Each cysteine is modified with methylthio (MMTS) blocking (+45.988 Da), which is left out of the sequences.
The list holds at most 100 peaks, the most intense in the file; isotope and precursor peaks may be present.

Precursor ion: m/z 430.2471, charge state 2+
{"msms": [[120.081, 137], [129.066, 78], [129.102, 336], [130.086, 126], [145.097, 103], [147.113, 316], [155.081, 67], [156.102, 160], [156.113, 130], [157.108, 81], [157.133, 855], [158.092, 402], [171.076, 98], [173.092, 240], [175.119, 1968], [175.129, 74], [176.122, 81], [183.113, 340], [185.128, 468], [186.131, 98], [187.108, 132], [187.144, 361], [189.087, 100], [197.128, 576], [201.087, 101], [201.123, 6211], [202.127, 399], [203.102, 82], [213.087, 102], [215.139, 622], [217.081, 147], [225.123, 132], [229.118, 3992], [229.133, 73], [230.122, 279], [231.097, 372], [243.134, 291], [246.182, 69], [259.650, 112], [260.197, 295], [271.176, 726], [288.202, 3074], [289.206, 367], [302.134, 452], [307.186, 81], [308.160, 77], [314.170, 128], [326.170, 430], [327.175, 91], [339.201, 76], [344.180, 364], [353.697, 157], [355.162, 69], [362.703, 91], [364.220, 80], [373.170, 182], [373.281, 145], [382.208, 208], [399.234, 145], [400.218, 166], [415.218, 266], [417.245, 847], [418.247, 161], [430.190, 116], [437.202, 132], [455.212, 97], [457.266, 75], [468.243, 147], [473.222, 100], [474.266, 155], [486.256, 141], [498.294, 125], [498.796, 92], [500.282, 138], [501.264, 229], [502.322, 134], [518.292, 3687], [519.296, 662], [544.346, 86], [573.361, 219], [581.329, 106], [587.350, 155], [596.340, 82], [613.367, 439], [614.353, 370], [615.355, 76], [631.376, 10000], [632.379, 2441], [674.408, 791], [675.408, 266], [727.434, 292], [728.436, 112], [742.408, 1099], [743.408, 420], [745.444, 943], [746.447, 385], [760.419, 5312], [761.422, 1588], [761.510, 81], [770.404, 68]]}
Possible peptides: {"VELTELR": 0.99}
Modified residues: none
Bonds covered: 6 of 6
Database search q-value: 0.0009
Neutral mass: 858.480 Da
Order not shown by the fragments: none
Ions assigned:
631.376: y5
201.123: a2
760.419: y6
229.118: b2
518.292: y4
288.202: y2
632.379: y5 isotope
175.119: y1
761.422: y6 isotope
742.408: y6-H2O
417.245: y3
271.176: y2-NH3
519.296: y4 isotope
215.139: int(LT)
197.128: int(LT-H2O)
613.367: y5-H2O
326.170: int(ELT-H2O)
743.408: y6-H2O isotope
158.092: y1-NH3
202.127: a2 isotope
231.097: int(TE)
614.353: y5-NH3
289.206: y2 isotope
344.180: int(ELT)
187.144: int(LT-CO)
243.134: int(EL)
230.122: b2 isotope
501.264: y4-NH3
400.218: y3-NH3
418.247: y3 isotope
399.234: y3-H2O
500.282: y4-H2O
225.123: int(EL-H2O)
259.650: y4++
213.087: int(TE-H2O)
473.222: int(ELTE)
327.175: int(ELT-H2O) isotope
203.102: int(TE-CO)
307.186: y5-H2O++
157.108: y1-H2O
176.122: y1 isotope
615.355: y5-NH3 isotope
457.266: int(LTEL)

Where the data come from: Organism: Marchantia polymorpha. Enzyme used for proteolysis: trypsin. Spectra from Orbitrap Exploris 480, fragmentation method HCD.